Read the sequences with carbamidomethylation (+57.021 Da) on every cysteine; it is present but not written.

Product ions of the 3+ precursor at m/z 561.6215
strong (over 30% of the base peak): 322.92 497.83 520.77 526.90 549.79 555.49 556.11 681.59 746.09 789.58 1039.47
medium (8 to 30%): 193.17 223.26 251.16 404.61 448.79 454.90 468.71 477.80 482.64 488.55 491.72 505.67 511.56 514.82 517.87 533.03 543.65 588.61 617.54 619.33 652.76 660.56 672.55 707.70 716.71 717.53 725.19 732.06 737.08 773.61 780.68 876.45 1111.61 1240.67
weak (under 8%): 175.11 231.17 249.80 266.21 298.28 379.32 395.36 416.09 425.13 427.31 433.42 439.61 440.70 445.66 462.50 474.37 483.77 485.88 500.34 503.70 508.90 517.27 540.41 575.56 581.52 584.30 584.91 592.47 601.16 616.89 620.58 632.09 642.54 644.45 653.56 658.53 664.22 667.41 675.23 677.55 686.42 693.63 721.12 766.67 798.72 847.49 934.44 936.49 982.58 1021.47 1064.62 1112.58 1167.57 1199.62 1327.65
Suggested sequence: HIKHKYEKPAEESS, 99%
Modifications: none | Monoisotopic mass: 1681.8424 Da | Intensity explained: 53% | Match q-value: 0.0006 | Observed mass: 1681.843 Da | Residues the ladder does not order: none
Ions assigned: 175.11 -> y2-H2O | 193.17 -> y2 | 223.26 -> a2 | 251.16 -> b2 | 322.92 -> b5^2+ | 379.32 -> b3 | 404.61 -> b6^2+ | 454.90 -> b11^3+ | 468.71 -> b7^2+ | 497.83 -> b12^3+ | 526.90 -> b13^3+ | 533.03 -> b8^2+ | 581.52 -> b9^2+ | 584.30 -> y10^2+ | 616.89 -> b10^2+ | 619.33 -> y6 | 644.45 -> b5 | 652.76 -> y11^2+ | 672.55 -> b11-H2O^2+ | 681.59 -> b11^2+ | 716.71 -> y12^2+ | 737.08 -> b12-H2O^2+ | 746.09 -> b12^2+ | 773.61 -> y13^2+ | 780.68 -> b13-H2O^2+ | 789.58 -> b13^2+ | 876.45 -> y8 | 936.49 -> b7 | 1039.47 -> y9 | 1064.62 -> b8 | 1167.57 -> y10

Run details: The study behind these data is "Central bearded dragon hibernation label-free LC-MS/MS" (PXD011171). The biological material was derived from Pogona vitticeps. Protease for the digest: trypsin. The spectra were recorded on Orbitrap Fusion Lumos. MS2 resolution: low (0.5 m/z tolerance).